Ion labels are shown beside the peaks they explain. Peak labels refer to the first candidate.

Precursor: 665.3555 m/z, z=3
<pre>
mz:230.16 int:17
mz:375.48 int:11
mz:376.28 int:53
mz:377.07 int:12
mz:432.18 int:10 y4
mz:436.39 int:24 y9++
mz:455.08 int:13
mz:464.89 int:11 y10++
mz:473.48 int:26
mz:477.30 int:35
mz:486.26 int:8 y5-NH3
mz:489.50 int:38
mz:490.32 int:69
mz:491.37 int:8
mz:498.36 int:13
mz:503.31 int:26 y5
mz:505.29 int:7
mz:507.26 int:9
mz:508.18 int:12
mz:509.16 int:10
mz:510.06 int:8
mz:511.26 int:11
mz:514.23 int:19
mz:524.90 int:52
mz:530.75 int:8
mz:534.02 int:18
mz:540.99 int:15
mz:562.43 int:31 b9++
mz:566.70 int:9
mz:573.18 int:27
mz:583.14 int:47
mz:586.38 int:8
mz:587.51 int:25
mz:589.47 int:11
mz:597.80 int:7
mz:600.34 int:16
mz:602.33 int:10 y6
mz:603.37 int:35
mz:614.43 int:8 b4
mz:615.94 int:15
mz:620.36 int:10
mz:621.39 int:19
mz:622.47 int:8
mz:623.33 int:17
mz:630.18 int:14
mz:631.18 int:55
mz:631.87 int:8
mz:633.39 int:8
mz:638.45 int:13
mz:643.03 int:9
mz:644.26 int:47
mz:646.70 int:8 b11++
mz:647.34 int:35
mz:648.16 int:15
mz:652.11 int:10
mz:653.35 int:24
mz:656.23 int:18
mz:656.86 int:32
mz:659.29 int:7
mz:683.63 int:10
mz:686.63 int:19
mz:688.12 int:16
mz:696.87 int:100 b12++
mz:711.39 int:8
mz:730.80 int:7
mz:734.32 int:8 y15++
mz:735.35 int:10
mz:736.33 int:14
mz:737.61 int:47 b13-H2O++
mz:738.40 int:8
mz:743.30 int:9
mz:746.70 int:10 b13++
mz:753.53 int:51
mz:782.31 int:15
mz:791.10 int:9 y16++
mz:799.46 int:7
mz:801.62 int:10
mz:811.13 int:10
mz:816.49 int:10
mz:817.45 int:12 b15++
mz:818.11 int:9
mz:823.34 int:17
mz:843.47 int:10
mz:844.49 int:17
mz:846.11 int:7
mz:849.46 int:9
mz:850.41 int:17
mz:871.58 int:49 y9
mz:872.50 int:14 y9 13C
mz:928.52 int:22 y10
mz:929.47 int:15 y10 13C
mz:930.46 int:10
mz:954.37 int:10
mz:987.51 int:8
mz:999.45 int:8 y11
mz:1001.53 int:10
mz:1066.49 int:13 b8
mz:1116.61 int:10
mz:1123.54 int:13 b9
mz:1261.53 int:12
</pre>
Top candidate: [TMT6plex]-SPLSFFSAGPATVAAADR (prob. 90%)
Modified residues: a TMT 6/10/11-plex tag on the N-terminus | Chemical formula: C87[13C]4H141N22[15N]O27 | Theoretical neutral mass: 1993.0472 Da | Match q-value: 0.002 | Protein: Transmembrane protein 87A (TMEM87A, Q8NBN3) | Location: 22-39

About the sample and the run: Source organism: Homo sapiens. Conditions of this sample: fraction: 5. Enzyme used for proteolysis: trypsin. The mass spectrometer used was Orbitrap Fusion Lumos, with CID as the fragmentation method. Low-resolution MS/MS; allow 0.5 m/z on fragment masses.